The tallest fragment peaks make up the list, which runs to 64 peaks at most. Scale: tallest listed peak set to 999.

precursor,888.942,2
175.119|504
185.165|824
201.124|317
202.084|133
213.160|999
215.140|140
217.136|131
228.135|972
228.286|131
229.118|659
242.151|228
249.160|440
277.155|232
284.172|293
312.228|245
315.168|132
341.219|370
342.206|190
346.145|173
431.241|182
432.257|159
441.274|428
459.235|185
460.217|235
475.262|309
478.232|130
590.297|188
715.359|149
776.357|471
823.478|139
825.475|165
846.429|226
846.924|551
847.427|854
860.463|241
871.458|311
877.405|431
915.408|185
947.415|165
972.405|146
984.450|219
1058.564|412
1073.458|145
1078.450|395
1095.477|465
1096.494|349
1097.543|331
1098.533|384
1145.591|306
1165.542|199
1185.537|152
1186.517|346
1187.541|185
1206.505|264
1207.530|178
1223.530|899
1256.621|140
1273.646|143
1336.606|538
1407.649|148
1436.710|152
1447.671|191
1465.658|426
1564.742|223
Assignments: b2 (213.160), y10 (1223.530), a2 (185.165), int. VE (229.118), y11 (1336.606), y1 (175.119), y7 (776.357), y9 (1095.477), y8 (877.405), b4 (441.274), y12 (1465.658), b9 (1058.564), y9-NH3 (1078.450), int. VE-CO (201.124), y4 (475.262), y10-NH3 (1206.505), b3 (312.228), int. IQW[Dioxidation] (460.217), int. IQ (242.151), y13 (1564.742), y12-H2O (1447.671), int. VEI (342.206), y5 (590.297)
Proposed peptide: LVVEIQW[Dioxidation]TGEDQTAR (fairly high)
Calculated monoisotopic mass: 1775.8690 Da
Residues the ladder does not order: L1-V2, Q12-A14

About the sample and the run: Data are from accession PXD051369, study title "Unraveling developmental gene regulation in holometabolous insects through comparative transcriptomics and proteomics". The specimen is from Bombyx mori. Recorded for this sample: material: whole animal; time: pupa, day 3 post-pupation; stage: pupa. Enzymatic digestion was performed using trypsin. Mass spectrometer: Orbitrap Exploris 480. Fragmentation method: HCD.